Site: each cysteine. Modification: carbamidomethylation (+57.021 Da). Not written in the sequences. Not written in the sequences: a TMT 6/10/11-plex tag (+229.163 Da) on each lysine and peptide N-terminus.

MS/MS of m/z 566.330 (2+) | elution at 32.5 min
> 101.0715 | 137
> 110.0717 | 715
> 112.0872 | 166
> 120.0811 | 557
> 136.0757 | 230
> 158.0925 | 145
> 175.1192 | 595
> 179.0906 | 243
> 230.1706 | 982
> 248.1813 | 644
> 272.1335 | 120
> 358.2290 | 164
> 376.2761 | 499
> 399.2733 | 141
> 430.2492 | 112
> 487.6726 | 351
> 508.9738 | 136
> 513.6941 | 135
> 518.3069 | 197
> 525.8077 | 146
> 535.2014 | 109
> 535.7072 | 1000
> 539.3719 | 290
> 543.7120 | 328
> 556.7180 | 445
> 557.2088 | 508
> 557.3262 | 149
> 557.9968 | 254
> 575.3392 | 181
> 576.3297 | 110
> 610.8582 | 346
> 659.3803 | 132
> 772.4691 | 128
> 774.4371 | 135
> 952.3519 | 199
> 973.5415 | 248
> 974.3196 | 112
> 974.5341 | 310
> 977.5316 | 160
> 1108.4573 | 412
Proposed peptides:
1. QLMGLAGGR (prob. 0.90)
Mods: only the fixed ones; Molecular formula: C45[13C]4H87N14[15N]O13S; Calculated monoisotopic mass: 1130.6433 Da; Species: Rattus norvegicus; Order not shown by the fragments: L2-G4, A6-G8
Matched peaks: 175.1192 (y1+); 774.4371 (y8+); 358.2290 (b1+); 659.3803 (b4+); 772.4691 (b5+); 158.0925 (y1-NH3+); 272.1335 (y3-NH3+); 557.3262 (p-H2O++); 101.0715 (imm. Q); 112.0872 (imm. R-NH3); 230.1706 (whole tag)

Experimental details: The sample was obtained from Rattus norvegicus. Sample details: material: adenohypophysis; multiplexed conditions: negative control and GnRH (gonadorelin) treated. Digested with trypsin. Measured on Q Exactive HF (HCD).